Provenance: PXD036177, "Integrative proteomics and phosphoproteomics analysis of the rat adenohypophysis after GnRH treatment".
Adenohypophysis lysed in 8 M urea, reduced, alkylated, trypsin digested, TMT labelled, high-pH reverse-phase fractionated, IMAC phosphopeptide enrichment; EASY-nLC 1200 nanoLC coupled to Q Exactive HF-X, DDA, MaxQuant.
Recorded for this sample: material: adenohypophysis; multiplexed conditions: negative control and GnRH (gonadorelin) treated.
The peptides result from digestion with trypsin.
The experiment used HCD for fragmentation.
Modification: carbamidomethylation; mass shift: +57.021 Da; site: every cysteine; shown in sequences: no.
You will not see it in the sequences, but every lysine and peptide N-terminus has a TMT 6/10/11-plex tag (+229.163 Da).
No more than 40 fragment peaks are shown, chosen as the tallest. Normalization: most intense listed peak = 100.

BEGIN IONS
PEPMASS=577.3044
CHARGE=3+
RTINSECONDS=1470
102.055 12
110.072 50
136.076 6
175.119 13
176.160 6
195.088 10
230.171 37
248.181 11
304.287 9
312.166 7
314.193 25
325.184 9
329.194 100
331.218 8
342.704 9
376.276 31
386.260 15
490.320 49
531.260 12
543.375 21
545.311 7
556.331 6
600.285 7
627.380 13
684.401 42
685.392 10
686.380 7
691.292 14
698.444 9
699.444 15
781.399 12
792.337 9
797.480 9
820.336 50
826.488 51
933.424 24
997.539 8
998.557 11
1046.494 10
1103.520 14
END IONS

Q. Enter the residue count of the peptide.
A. 11 residues in total.

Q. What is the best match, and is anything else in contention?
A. GDECELLGHNK (confidence 0.99)

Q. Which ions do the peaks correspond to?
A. y(1) (376.276), y(2) (490.320), y(3) (627.380), y(3)++ (314.193), y(4) (684.401), y(4)++ (342.704), y(5) (797.480), b(3) (531.260), b(4) (691.292), b(5) (820.336), b(6) (933.424), b(7) (1046.494), b(8) (1103.520), a(5) (792.337), int GH (195.088), immonium E (102.055), immonium H (110.072), tag ion (230.171)

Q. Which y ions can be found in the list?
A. y1, y2, y3, y4 and y5.